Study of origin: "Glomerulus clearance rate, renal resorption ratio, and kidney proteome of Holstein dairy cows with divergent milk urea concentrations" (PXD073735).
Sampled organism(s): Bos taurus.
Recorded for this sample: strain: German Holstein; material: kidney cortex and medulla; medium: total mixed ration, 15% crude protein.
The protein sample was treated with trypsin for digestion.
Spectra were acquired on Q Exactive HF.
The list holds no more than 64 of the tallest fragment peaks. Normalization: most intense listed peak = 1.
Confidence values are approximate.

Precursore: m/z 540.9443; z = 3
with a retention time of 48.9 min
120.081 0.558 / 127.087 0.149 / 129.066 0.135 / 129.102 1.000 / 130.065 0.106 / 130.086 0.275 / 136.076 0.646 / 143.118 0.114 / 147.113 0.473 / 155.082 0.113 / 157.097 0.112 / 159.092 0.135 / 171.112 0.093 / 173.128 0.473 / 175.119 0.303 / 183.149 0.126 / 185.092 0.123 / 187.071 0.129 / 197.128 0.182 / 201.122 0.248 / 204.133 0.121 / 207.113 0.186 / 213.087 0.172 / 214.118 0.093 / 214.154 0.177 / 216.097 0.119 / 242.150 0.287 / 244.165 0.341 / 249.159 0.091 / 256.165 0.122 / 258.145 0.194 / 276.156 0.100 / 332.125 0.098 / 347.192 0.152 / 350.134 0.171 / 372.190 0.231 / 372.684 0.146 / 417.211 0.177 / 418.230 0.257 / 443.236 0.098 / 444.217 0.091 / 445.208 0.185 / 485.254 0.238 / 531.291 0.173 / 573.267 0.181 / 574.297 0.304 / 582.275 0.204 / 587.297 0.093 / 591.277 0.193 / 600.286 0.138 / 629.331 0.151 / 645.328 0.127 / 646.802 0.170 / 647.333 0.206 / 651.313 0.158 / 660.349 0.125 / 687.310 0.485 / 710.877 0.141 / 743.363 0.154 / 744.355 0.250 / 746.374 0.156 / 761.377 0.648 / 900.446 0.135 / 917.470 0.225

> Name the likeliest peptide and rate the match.
EGYLQIGVNTQAAEK
Est. probability: 0.99

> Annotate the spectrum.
[(129.102, "y1-H2O"), (130.086, "y1-NH3"), (136.076, "Imm-Y"), (147.113, "y1"), (187.071, "b2"), (258.145, "y2-H2O"), (276.156, "y2"), (332.125, "b3-H2O"), (347.192, "y3"), (350.134, "b3"), (372.190, "y7-H2O(2+)"), (372.684, "y7-NH3(2+)"), (418.230, "y4"), (445.208, "b4-H2O"), (573.267, "b5-H2O"), (591.277, "b5"), (629.331, "y6-H2O"), (647.333, "y6"), (743.363, "b7-H2O"), (744.355, "b7-NH3"), (761.377, "b7"), (900.446, "y9-NH3"), (917.470, "y9")]

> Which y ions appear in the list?
y1, y2, y3, y4, y6 and y9.